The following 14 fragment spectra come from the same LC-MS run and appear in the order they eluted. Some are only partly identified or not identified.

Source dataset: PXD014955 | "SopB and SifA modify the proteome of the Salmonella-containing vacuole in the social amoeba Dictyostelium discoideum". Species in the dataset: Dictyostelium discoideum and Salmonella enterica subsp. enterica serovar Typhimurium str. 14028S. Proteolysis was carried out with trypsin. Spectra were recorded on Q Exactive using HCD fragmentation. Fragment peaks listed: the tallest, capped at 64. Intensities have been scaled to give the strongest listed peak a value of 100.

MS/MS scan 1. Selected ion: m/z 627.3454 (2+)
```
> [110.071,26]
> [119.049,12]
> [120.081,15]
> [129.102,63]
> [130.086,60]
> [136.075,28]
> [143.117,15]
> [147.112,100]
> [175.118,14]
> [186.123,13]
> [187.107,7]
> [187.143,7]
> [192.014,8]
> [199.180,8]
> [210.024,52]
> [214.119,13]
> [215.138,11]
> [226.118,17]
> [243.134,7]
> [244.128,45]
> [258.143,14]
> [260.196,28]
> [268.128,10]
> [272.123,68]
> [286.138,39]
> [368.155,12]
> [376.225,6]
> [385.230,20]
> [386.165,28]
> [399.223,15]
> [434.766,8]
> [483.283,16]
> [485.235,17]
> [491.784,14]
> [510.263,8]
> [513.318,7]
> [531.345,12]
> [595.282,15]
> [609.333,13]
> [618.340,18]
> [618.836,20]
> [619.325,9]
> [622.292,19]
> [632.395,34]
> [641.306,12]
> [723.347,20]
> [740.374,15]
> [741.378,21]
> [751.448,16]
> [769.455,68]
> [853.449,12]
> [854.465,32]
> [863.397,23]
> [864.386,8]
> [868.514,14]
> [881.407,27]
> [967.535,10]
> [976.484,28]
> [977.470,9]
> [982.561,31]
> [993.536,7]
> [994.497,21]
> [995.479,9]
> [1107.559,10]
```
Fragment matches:
  147.112 y1
  260.196 y2
  531.345 y5
  632.395 y6
  769.455 y7
  385.230 y7 2+
  868.514 y8
  434.766 y8 2+
  982.561 y9
  491.784 y9 2+
  272.123 b3
  386.165 b4
  485.235 b5
  622.292 b6
  723.347 b7
  881.407 b9
  994.497 b10
  1107.559 b11
  129.102 y1-H2O
  130.086 y1-NH3
  751.448 y7-H2O
  376.225 y7-H2O 2+
  368.155 b4-H2O
  863.397 b9-H2O
  864.386 b9-NH3
  976.484 b10-H2O
  977.470 b10-NH3
  244.128 a3
  618.340 p-H2O 2+
  618.836 p-NH3 2+
  186.123 int(VN-CO)
  187.143 int(TL-CO)
  214.119 int(VN)
  215.138 int(TL)
  110.071 immonium H
Leading candidate: [+27.9949]-SGVNVHTGTLIK (65%); S[+27.9949]GVNVHTGTLIK (15%)
The doubt is over which residue is modified.

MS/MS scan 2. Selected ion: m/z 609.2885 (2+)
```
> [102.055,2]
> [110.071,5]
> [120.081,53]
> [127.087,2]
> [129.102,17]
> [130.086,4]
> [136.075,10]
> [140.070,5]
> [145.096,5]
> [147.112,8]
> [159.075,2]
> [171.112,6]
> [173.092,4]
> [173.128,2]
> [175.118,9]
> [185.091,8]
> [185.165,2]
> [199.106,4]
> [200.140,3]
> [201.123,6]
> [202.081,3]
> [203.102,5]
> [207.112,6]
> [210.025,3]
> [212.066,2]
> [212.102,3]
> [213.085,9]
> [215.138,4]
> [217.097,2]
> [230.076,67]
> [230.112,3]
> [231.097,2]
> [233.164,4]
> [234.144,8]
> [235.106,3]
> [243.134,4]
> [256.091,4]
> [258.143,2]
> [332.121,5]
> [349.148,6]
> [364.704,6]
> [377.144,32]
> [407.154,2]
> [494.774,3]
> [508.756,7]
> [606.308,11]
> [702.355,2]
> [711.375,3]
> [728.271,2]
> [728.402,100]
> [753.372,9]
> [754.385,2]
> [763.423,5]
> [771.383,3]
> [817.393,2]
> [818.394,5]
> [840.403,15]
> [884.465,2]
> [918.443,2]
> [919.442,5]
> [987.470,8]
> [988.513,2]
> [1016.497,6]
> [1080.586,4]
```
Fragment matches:
  147.112 y1
  234.144 y2
  606.308 y5
  753.372 y6
  840.403 y7
  987.470 y8
  231.097 b2
  129.102 y1-H2O
  130.086 y1-NH3
  213.085 b2-H2O
  102.055 a1
  203.102 a2
  407.154 int(SFD[+57.0215])
  120.081 immonium F
Leading candidate: ETFSFD[+57.0215]TVSK (70%)

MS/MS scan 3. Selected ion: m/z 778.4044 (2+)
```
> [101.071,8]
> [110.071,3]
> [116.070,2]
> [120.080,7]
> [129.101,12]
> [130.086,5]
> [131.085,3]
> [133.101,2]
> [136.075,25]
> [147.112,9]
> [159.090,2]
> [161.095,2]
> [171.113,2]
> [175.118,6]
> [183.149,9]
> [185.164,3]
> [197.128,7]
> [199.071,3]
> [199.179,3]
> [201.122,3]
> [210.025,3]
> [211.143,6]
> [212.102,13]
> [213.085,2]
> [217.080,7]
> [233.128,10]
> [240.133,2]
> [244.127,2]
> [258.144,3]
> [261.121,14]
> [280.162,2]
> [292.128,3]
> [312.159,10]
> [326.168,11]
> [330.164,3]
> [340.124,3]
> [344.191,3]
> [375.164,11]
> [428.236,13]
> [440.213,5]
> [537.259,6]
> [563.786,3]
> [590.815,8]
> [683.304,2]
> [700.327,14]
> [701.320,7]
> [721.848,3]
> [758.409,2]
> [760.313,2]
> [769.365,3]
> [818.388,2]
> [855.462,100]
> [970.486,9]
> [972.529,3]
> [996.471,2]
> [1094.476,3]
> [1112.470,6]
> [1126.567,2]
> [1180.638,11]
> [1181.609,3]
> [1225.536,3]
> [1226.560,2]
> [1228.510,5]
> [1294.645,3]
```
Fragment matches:
  175.118 y1
  758.409 y7
  855.462 y8
  428.236 y8 2+
  970.486 y9
  1180.638 y11
  590.815 y11 2+
  261.121 b2
  375.164 b3
  700.327 b6
  683.304 b6-NH3
  233.128 a2
  183.149 int(PL-CO)
  201.122 int(VT)
  211.143 int(PL)
  212.102 int(PN)
  213.085 int(DP)
  326.168 int(PLD)
  440.213 int(NPLD)
  101.071 immonium Q
  136.075 immonium Y
Leading candidate: YPNPLDPPSVTQAR at M+1 (75%)

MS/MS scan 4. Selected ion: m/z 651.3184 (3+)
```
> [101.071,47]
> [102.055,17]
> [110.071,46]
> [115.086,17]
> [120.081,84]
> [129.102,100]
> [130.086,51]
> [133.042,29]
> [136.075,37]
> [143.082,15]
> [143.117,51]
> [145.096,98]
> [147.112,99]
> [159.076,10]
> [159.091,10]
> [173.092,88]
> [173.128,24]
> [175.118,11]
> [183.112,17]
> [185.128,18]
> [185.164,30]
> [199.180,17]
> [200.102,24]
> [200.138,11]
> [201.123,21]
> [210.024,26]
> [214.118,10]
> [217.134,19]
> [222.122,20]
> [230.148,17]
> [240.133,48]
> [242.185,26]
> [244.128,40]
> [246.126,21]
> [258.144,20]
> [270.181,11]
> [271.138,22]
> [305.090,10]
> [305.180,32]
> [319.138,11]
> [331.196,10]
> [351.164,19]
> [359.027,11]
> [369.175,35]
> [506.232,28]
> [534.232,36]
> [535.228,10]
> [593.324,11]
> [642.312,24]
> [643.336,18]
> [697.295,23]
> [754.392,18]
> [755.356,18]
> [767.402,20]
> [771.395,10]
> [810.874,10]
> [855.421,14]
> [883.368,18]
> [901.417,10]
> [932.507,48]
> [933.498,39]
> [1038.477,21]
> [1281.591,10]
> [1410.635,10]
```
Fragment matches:
  147.112 y1
  351.164 y5 2+
  901.417 y7
  1038.477 y8
  1281.591 y11
  1410.635 y12
  755.356 y13 2+
  173.092 b2
  244.128 b3
  129.102 y1-H2O
  130.086 y1-NH3
  258.144 y2-H2O
  810.874 y14-NH3 2+
  145.096 a2
  214.118 int(AAA)
  271.138 int(AAQ)
  101.071 immonium Q
  102.055 immonium E
  110.071 immonium H
  120.081 immonium F
  136.075 immonium Y
Leading candidate: TAAAQVEGSVHSLFS[+27.9949]YEK (45%); TAAAQVEGSVHS[+27.9949]LFSYEK (40%)
The doubt is over which residue is modified.

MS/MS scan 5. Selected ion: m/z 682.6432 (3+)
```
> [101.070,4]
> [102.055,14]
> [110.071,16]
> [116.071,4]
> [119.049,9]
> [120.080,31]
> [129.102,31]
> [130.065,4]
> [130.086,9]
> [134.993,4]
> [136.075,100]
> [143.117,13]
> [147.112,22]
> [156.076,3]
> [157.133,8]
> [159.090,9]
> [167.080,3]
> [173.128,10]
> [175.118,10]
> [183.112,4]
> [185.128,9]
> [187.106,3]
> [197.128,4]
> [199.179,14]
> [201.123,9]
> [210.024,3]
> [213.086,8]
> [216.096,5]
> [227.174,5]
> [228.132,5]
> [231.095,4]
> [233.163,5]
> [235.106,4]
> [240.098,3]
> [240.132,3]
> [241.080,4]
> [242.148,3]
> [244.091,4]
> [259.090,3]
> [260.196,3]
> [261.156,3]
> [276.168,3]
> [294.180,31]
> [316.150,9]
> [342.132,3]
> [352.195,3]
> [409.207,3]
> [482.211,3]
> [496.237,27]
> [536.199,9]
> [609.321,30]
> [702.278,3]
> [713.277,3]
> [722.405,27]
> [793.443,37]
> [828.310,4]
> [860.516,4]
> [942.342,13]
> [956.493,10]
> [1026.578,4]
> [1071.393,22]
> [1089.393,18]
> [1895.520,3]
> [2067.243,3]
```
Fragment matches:
  147.112 y1
  294.180 y2
  409.207 y3
  496.237 y4
  609.321 y5
  722.405 y6
  793.443 y7
  956.493 y8
  259.090 b2
  129.102 y1-H2O
  130.086 y1-NH3
  276.168 y2-H2O
  241.080 b2-H2O
  342.132 b3-H2O
  713.277 b6-H2O
  828.310 b7-H2O
  1071.393 b9-H2O
  536.199 b9-H2O 2+
  102.055 a1
  231.095 a2
  157.133 int(AL-CO)
  173.128 int(LS-CO)
  183.112 int(LS-H2O)
  185.128 int(AL)
  199.179 int(LL-CO)
  201.123 int(LS)
  216.096 int(NE-CO)
  227.174 int(LL)
  235.106 int(YA)
  244.091 int(NE)
  316.150 int(LSD)
  110.071 immonium H
  120.080 immonium F
  136.075 immonium Y
Leading candidate: EETYHADNEYALLSDFK at M+1 (99%)

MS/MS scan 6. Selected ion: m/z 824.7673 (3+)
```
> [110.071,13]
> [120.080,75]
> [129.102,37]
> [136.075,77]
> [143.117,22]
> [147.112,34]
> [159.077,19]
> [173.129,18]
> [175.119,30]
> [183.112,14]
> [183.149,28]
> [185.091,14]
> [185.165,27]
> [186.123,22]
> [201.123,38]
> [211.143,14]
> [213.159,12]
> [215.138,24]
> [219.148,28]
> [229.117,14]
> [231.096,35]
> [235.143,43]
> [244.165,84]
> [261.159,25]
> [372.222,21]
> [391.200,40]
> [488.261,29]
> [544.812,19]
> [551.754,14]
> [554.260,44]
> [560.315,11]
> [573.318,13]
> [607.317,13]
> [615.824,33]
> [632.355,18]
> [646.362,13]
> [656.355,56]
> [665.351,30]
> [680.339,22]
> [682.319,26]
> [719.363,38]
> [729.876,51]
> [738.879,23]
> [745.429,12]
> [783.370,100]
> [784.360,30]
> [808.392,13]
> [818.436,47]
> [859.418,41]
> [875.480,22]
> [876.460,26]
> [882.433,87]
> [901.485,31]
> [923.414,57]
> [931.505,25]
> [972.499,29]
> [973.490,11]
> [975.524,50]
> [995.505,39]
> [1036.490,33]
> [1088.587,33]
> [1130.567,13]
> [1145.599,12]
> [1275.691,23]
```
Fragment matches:
  147.112 y1
  244.165 y2
  391.200 y3
  554.260 y4
  682.319 y5
  783.370 y6
  882.433 y7
  995.505 y8
  632.355 b6
  745.429 b7
  975.524 b9
  488.261 b9 2+
  544.812 b10 2+
  573.318 b11 2+
  738.879 b14 2+
  129.102 y1-H2O
  665.351 b13-H2O 2+
  729.876 b14-H2O 2+
  818.436 p-H2O 3+
  159.077 int(GT)
  173.129 int(VT-CO)
  183.112 int(VT-H2O)
  185.165 int(IV-CO)
  201.123 int(VT)
  213.159 int(IV)
  215.138 int(IT)
  231.096 int(TE)
  646.362 int(PGLHQI)
  110.071 immonium H
  136.075 immonium Y
Leading candidate: VPGLHQITEIGTTEIVTQYM[+15.9949]PK at M+1 (99%)

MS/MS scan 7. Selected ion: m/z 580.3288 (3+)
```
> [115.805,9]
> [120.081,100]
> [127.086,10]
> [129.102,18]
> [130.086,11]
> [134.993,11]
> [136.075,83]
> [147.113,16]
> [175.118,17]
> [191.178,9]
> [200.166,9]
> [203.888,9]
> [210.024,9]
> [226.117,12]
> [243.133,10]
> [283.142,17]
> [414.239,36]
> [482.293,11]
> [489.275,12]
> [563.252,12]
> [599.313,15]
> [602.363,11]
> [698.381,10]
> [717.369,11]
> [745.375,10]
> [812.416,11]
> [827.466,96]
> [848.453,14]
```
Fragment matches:
  175.118 y1
  489.275 y4
  602.363 y5
  827.466 y7
  414.239 y7 2+
  812.416 b7
  226.117 int(PQ)
  599.313 int(PPLQY)
  698.381 int(PPLQYV)
  136.075 immonium Y
Leading candidate: VNPPLQYVPQLSNLR at M+1 (90%)

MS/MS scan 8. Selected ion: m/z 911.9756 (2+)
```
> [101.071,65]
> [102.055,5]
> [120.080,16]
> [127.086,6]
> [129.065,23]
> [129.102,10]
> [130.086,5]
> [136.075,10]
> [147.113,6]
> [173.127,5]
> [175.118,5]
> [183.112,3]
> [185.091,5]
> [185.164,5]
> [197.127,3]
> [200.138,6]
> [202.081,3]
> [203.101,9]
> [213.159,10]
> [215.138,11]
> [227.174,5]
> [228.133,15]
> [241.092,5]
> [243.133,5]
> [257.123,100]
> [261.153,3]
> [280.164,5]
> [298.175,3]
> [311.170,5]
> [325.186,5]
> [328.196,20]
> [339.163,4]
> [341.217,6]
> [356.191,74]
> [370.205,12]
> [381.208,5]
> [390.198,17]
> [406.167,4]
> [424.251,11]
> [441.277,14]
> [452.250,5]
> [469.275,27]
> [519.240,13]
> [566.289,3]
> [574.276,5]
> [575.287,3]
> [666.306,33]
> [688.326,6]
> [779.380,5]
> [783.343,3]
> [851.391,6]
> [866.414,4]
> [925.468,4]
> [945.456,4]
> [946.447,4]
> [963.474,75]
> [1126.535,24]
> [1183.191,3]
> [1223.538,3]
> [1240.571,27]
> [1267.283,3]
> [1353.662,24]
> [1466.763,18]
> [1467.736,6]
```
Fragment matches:
  147.113 y1
  390.198 y3
  519.240 y4
  666.306 y5
  866.414 y7
  963.474 y8
  1126.535 y9
  1240.571 y10
  1353.662 y11
  129.065 b2
  257.123 b3
  356.191 b4
  469.275 b5
  129.102 y1-H2O
  130.086 y1-NH3
  945.456 y8-H2O
  946.447 y8-NH3
  339.163 b4-NH3
  452.250 b5-NH3
  101.071 a2
  328.196 a4
  441.277 a5
  185.091 int(PS)
  185.164 int(VI-CO)
  200.138 int(QV-CO)
  213.159 int(VI)
  227.174 int(II)
  228.133 int(QV)
  280.164 int(PSI-H2O)
  298.175 int(PSI)
  341.217 int(QVI)
  688.326 int(PSIFEN)
  102.055 immonium E
  120.080 immonium F
  136.075 immonium Y
Leading candidate: GAQVIINYPSIFENEK at M+1 (99%)

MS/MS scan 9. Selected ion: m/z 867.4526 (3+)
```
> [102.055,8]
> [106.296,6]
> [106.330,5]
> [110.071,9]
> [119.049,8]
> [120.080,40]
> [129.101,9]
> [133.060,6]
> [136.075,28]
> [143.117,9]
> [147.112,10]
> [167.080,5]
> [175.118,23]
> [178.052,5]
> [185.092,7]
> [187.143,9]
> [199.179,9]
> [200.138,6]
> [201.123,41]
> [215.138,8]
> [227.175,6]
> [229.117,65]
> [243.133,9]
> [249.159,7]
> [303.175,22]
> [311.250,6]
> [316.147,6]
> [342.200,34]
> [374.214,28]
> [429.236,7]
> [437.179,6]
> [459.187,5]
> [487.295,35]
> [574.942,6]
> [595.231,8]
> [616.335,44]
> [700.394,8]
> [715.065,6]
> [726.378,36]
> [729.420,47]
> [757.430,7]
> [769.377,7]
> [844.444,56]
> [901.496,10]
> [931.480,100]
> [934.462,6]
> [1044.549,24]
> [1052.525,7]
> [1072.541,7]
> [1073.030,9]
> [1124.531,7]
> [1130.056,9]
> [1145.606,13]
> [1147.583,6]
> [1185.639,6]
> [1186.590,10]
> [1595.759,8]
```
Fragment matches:
  175.118 y1
  303.175 y2
  374.214 y3
  487.295 y4
  616.335 y5
  729.420 y6
  844.444 y7
  931.480 y8
  1044.549 y9
  1145.606 y10
  1073.030 y19 2+
  229.117 b2
  342.200 b3
  769.377 b14-H2O 2+
  201.123 a2
  167.080 int(SP-H2O)
  185.092 int(SP)
  187.143 int(TL-CO)
  199.179 int(IL-CO)
  215.138 int(TL)
  227.175 int(IL)
  243.133 int(EI)
  316.147 int(IDS)
  102.055 immonium E
  110.071 immonium H
  120.080 immonium F
Leading candidate: VEILSPDHIDSFTTLSDIELAQR at M+1 (90%)

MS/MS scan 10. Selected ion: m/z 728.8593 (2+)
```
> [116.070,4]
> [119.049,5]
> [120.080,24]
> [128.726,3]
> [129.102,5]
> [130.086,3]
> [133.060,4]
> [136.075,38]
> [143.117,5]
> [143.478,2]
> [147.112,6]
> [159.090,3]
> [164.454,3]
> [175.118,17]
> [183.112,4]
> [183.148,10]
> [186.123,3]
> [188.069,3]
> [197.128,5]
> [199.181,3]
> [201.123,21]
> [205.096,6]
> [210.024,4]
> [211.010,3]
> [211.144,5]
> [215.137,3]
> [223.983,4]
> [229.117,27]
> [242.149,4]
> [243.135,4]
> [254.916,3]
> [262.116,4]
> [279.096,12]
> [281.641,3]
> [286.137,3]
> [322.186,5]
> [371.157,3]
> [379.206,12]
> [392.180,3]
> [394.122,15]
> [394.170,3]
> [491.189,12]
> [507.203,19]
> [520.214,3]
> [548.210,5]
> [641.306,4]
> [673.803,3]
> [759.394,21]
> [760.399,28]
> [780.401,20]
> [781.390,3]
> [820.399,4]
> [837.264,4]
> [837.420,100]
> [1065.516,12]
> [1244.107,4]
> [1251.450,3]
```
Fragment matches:
  175.118 y1
  322.186 y2
  641.306 y4
  837.420 y6
  229.117 b2
  392.180 b3
  507.203 b4
  820.399 y6-NH3
  201.123 a2
  183.148 int(IP-CO)
  197.128 int(PV)
  211.144 int(IP)
  279.096 int(DY)
  394.122 int(DYD)
  120.080 immonium F
  136.075 immonium Y
Leading candidate: LDYDIPVFD[+57.0215]FR (70%)

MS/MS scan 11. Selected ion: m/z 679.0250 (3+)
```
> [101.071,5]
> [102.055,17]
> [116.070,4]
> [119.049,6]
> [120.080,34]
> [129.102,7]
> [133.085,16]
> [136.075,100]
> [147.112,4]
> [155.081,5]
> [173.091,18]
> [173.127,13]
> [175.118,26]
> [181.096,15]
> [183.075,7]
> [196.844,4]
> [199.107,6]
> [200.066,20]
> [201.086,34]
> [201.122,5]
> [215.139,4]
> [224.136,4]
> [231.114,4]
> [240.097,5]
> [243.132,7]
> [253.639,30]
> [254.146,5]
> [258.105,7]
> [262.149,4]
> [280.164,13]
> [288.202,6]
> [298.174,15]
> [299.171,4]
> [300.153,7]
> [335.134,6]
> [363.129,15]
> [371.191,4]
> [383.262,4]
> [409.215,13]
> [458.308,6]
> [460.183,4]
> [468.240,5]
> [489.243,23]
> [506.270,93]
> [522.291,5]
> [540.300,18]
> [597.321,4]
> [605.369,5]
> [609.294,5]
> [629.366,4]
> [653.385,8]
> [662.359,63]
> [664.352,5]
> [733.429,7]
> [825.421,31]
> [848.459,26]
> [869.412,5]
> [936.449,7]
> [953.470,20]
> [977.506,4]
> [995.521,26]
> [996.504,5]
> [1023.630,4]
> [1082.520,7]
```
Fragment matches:
  175.118 y1
  262.149 y2
  409.215 y3
  506.270 y4
  253.639 y4 2+
  662.359 y6
  825.421 y7
  953.470 y8
  1082.520 y9
  201.086 b2
  300.153 b3
  597.321 b6
  489.243 y4-NH3
  936.449 y8-NH3
  468.240 y8-H2O 2+
  183.075 b2-H2O
  102.055 a1
  173.091 a2
  173.127 int(TV-CO)
  181.096 int(PT-H2O)
  199.107 int(PT)
  201.122 int(TV)
  215.139 int(LE-CO)
  240.097 int(EQ-H2O)
  243.132 int(LE)
  254.146 int(GVP)
  258.105 int(EQ)
  280.164 int(VPT-H2O)
  298.174 int(VPT)
  371.191 int(LEQ)
  540.300 int(PTVLE)
  653.385 int(PTVLEL)
  101.071 immonium Q
  120.080 immonium F
  136.075 immonium Y
Leading candidate: EAVPTVLELEQYGVPFSR at M+1 (99%)

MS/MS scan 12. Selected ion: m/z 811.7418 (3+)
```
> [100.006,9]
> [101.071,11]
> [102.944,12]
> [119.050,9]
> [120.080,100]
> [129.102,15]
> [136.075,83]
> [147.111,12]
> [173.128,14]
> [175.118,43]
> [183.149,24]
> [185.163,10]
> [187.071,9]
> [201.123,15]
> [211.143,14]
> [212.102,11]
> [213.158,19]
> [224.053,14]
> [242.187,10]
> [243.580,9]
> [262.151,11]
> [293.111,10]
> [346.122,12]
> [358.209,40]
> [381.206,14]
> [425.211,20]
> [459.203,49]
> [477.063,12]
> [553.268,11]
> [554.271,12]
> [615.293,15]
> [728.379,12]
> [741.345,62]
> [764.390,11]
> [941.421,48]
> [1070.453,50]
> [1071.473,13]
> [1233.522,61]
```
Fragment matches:
  175.118 y1
  425.211 y3
  553.268 y4
  741.345 y6
  941.421 y8
  1070.453 y9
  1233.522 y10
  201.123 b2
  459.203 b4
  728.379 b7
  554.271 b5-H2O
  173.128 a2
  183.149 int(PI-CO)
  211.143 int(PI)
  293.111 int(YE)
  346.122 int(SEE)
  358.209 int(PIF)
  101.071 immonium Q
  120.080 immonium F
  136.075 immonium Y
Leading candidate: ISEEIGVPIFLYEEASTQSYR at M+2 (90%)

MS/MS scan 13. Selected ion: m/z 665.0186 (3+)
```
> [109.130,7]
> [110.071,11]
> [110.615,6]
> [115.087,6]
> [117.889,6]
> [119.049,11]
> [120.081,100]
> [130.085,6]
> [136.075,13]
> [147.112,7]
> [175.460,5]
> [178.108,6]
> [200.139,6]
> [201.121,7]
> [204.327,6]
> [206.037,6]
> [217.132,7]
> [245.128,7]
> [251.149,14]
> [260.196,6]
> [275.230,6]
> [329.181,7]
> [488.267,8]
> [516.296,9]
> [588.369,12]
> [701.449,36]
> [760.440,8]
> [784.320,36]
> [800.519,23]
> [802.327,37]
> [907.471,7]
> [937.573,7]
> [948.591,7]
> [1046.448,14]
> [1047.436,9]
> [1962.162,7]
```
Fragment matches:
  147.112 y1
  260.196 y2
  588.369 y5
  701.449 y6
  800.519 y7
  251.149 b2
  802.327 b7
  1046.448 b9
  130.085 y1-NH3
  784.320 b7-H2O
  217.132 int(PF-CO)
  245.128 int(PF)
  329.181 int(LTN)
  110.071 immonium H
  120.081 immonium F
  136.075 immonium Y
Leading candidate: IHYEN[+0.9840]GSPFFVLTNLLK (90%)

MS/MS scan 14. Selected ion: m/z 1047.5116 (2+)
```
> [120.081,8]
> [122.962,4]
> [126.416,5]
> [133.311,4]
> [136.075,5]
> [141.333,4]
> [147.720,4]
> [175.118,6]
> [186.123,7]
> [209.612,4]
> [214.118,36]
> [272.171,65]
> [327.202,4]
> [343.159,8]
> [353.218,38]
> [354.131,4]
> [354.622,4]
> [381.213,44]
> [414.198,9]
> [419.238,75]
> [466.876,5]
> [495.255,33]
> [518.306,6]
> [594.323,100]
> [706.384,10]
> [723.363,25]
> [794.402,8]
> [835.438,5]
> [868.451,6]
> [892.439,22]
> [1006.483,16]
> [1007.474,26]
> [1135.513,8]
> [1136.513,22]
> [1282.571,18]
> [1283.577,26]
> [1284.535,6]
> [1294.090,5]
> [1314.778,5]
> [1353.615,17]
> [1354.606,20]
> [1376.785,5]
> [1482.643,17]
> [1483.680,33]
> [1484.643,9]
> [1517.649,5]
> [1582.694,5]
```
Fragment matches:
  175.118 y1
  272.171 y2
  419.238 y3
  518.306 y4
  706.384 y6
  835.438 y7
  892.439 y8
  1007.474 y9
  1136.513 y10
  1283.577 y11
  1354.606 y12
  1483.680 y13
  381.213 b4-NH3
  495.255 b5-NH3
  594.323 b6-NH3
  723.363 b7-NH3
  794.402 b8-NH3
  186.123 int(VN-CO)
  214.118 int(VN)
  327.202 int(LVN)
  343.159 int(NVE)
  414.198 int(NVEA)
  120.081 immonium F
Leading candidate: QGLVNVEAFEN[+0.9840]GESTVFPR (98%)